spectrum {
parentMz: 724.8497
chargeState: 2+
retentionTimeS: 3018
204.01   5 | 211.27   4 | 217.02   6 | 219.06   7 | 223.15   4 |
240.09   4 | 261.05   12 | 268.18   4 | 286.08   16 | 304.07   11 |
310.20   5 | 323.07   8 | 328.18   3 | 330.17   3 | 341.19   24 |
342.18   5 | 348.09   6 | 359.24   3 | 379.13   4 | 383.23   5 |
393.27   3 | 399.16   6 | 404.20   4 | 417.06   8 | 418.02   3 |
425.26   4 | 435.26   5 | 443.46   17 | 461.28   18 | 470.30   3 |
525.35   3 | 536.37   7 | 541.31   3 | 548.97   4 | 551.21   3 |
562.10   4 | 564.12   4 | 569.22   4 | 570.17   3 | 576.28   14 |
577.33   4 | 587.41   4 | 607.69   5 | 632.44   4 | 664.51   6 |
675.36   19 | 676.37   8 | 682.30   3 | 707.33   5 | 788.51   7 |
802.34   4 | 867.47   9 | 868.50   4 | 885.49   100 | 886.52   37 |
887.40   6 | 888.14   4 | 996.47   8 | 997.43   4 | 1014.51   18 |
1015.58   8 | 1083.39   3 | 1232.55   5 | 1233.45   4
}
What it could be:
1. ESSMEPIVDGSLGK	99%
PTMs: none
Elemental formula: C60H101N15O24S
Calculated monoisotopic mass: 1447.6865 Da
Precursor error: -1.1 ppm
Explained intensity: 62%
Bond coverage: 10 of 13
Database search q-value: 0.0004
Neutral mass: 1447.685 Da
Order taken from the database: E1-S2, S11-L12, G13-K14
Fragment ions:
y2 204.01
y4 404.20
y5 461.28
y6 576.28
y7 675.36
y8 788.51
y9 885.49
y9++ 443.46
y10 1014.51
y12 1232.55
b2 217.02
b3 304.07
b4 435.26
b5 564.12
y9-H2O 867.47
y10-H2O 996.47
b3-H2O 286.08
b4-H2O 417.06
y6 isotope 577.33
y7 isotope 676.37
y9 isotope 886.52
y10 isotope 1015.58
y12 isotope 1233.45

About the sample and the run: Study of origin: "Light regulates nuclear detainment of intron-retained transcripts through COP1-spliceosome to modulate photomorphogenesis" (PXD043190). Material from Arabidopsis thaliana was analysed. The sample: genotype: DCS6 overexpression (YFP tag); treatment: immunoprecipitation bait DCS6 (YFP tag). Cleaved with trypsin. Spectra from Orbitrap Fusion, fragmentation method HCD. Fragment tolerance: 0.5 m/z.